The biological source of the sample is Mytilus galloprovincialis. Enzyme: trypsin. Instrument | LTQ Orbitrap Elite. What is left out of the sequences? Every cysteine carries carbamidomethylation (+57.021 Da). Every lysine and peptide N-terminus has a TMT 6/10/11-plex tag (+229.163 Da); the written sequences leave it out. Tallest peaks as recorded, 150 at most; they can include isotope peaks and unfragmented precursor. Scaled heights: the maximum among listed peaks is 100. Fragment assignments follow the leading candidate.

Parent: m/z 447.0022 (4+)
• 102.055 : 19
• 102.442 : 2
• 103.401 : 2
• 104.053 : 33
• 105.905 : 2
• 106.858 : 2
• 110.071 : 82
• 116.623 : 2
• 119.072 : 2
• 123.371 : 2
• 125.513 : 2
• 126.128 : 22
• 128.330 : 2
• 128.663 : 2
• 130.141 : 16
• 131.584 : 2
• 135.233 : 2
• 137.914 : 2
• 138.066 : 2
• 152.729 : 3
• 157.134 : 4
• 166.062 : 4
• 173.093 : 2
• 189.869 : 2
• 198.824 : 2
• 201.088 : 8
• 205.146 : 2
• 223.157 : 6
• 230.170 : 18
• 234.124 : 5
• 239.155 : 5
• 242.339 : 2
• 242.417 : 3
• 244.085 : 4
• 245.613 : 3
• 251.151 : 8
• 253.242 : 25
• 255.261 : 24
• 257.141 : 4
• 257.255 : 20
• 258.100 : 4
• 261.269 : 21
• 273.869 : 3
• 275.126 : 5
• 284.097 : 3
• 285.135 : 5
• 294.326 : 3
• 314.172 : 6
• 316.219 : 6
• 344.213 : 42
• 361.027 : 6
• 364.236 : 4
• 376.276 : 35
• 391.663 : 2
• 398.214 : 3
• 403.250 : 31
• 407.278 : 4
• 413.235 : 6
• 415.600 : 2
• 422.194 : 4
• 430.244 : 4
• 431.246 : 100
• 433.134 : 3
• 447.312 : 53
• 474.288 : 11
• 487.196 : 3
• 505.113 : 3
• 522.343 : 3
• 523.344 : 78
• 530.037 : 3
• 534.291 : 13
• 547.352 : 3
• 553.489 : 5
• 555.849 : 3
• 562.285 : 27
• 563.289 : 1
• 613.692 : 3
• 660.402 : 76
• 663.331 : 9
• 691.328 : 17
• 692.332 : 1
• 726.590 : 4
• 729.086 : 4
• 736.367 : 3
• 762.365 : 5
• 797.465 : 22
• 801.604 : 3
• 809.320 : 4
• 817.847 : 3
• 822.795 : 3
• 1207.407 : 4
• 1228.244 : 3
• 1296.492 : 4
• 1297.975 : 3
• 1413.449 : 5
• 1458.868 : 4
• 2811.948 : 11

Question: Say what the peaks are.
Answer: 376.28 y1, 523.34 y2, 660.40 y3, 797.47 y4, 344.21 b1, 431.25 b2, 562.29 b3, 691.33 b4, 762.37 b5, 413.24 b2-H2O, 316.22 a1, 403.25 a2, 534.29 a3, 663.33 a4, 173.09 int. EA-CO, 201.09 int. EA, 223.16 int. IH-CO, 251.15 int. IH, 257.14 int. HF-CO, 275.13 int. HH, 285.14 int. HF, 314.17 int. EAL, 364.24 int. LIH, 422.19 int. HHF, 102.06 Imm-E, 104.05 Imm-M, 110.07 Imm-H, 230.17 tag ion, 126.13 reporter ion, 130.14 reporter ion, 563.29 b3+i, 692.33 b4+i

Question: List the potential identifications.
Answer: NSMEALIHHFK (confident)